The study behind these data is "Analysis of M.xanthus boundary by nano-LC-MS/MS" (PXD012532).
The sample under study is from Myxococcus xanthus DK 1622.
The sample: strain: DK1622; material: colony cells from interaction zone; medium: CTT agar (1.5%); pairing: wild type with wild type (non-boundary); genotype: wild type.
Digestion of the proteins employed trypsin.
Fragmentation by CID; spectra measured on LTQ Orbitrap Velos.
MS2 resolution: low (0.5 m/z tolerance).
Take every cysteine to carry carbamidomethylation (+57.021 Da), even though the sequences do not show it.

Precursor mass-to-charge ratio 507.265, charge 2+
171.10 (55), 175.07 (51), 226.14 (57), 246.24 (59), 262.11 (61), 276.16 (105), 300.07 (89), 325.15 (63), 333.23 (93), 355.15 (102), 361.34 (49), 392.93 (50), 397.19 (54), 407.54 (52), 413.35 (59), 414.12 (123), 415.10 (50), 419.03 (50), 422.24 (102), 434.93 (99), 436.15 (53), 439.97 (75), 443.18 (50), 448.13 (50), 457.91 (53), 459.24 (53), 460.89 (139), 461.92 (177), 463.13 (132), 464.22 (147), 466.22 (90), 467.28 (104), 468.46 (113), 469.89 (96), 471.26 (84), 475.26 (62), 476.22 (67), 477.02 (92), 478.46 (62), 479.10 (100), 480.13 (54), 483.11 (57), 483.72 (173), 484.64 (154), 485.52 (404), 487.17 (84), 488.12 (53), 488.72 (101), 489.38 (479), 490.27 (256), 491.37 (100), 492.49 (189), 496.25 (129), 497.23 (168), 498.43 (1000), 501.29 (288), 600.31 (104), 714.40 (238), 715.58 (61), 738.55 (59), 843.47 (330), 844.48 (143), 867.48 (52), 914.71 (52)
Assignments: {"498.43": "p-H2O²⁺", "843.47": "y7", "501.29": "y4", "714.40": "y6", "844.48": "y7 13C", "496.25": "b5-NH3", "414.12": "b4", "276.16": "y2", "600.31": "y5", "422.24": "y7²⁺", "300.07": "b3", "715.58": "y6 13C", "171.10": "b2", "397.19": "b4-NH3", "457.91": "y8²⁺", "867.48": "b8"}
Proposed sequence: VAENVPQEK - 99%
Chemical formula: C43H72N12O16
Monoisotopic mass: 1012.5189 Da
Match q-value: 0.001
Protein: Ribonuclease, Rne/Rng family (MXAN_5640, Q1D0P4)
Protein positions: 439-447
Species: Myxococcus xanthus
Specificity: one end was not made by the enzyme